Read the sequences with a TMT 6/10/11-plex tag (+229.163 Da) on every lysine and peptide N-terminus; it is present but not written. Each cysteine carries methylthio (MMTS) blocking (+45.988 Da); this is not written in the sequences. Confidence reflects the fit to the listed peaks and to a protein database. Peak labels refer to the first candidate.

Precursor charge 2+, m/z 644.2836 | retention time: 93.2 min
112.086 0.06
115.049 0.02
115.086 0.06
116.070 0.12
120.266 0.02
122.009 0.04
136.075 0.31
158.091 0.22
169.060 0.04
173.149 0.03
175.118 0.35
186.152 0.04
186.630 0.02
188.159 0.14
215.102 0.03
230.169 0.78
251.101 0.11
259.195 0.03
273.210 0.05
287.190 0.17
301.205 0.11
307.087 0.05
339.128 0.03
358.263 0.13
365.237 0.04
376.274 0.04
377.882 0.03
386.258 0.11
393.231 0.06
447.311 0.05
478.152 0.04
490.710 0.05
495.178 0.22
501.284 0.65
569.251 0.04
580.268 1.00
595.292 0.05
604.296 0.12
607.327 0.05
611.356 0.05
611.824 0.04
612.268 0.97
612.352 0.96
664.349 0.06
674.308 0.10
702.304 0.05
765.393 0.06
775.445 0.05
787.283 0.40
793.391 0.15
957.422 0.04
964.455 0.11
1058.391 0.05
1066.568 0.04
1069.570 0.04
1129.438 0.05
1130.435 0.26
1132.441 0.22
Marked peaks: 175.118 = y1 +R, 495.178 = y5, 787.283 = y7 +YE, 287.190 = b1 +G, 386.258 = b2 +V, 501.284 = b3 +D, 664.349 = b4 +Y, 793.391 = b5 +E, 964.455 = b8 +GGG, 158.091 = y1-NH3, 307.087 = y2-NH3, 478.152 = y5-NH3, 259.195 = a1, 358.263 = a2, 765.393 = a5, 112.086 = imm(R-NH3), 136.075 = imm(Y), 230.169 = cleaved tag
Potential peptides: {"GVDYEGGGCR": "confident, 99%"}
Calculated monoisotopic mass: 1286.5586 Da | Intensity explained: 42% | Bond coverage: 7 of 9 | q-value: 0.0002

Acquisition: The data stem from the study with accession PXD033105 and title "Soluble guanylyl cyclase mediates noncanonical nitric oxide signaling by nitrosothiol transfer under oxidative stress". Organisms in this study: Mus musculus and Rattus norvegicus. The proteins underwent trypsin digestion. Mass spectrometer: Q Exactive HF.